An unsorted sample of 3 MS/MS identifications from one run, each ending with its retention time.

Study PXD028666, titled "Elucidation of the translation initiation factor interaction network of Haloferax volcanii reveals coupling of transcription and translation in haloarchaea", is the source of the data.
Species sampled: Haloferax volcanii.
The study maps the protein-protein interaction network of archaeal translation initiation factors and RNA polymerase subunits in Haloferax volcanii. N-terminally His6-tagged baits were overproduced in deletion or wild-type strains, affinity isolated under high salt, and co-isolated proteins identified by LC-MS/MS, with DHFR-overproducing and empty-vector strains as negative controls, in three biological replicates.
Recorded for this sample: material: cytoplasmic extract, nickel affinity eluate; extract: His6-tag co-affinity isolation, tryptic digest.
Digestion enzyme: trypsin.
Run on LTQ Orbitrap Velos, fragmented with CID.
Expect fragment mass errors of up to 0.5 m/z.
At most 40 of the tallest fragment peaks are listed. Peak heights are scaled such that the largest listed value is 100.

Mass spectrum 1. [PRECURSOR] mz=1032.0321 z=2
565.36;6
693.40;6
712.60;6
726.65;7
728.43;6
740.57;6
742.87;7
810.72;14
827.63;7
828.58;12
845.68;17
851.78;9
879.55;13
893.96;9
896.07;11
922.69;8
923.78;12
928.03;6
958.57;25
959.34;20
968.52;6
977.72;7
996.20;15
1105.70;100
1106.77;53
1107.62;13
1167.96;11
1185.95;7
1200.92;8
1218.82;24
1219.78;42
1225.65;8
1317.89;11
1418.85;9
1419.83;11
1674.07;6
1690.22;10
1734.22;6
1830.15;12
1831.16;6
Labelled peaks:
ion	m/z
y6	693.40
y8 +SV	879.55
y10 +PE	1105.70
y11 +L	1218.82
y12 +V	1317.89
y13 +T	1418.85
y16 +GTL	1690.22
b9	845.68
b18	1830.15
b8-H2O	728.43
b9-H2O	827.63
b9-NH3	828.58
y10 isotope	1106.77
b18 isotope	1831.16
Proposed sequence: TSGKGTLTVLPESVNTEDSK, very strong
RT (min): 61.6

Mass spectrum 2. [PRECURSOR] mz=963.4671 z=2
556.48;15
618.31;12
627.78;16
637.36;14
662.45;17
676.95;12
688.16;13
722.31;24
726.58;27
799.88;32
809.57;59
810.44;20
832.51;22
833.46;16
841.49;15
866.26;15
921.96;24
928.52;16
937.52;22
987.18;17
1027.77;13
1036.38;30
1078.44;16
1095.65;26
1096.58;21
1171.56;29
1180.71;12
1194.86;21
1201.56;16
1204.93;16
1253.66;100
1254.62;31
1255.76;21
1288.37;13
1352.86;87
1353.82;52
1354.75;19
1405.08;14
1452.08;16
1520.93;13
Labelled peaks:
ion	m/z
y6	722.31
y7 +S	809.57
y8 +K	937.52
y10 +GT	1095.65
y12 +GT	1253.66
y13 +V	1352.86
y13^2+	676.95
y14 +V	1452.08
y14^2+	726.58
y16^2+ +TE	841.49
b12	1204.93
b5-H2O	556.48
y7 isotope	810.44
y10 isotope	1096.58
y12 isotope	1254.62
y13 isotope	1353.82
Proposed sequence: LMTEVVGTGTKSAEDMTR, very strong
RT (min): 62.2

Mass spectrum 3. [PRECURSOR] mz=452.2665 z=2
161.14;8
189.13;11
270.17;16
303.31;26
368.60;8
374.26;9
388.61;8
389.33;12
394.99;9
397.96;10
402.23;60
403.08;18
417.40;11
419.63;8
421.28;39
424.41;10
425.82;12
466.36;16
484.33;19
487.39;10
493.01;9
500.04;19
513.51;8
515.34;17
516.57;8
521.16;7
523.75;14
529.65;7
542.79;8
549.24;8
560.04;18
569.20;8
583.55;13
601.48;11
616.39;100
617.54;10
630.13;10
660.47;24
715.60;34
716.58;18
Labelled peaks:
ion	m/z
y3 +GAR	303.31
y4 +V	402.23
y5 +L	515.34
y6 +T	616.39
y7 +V	715.60
b2 +TS	189.13
b4 +VT	389.33
b6 +LV	601.48
b3-H2O	270.17
b5-H2O	484.33
b6-H2O	583.55
a2	161.14
y4 isotope	403.08
y6 isotope	617.54
y7 isotope	716.58
Proposed sequence: TSVTLVGAR, very strong
RT (min): 43.9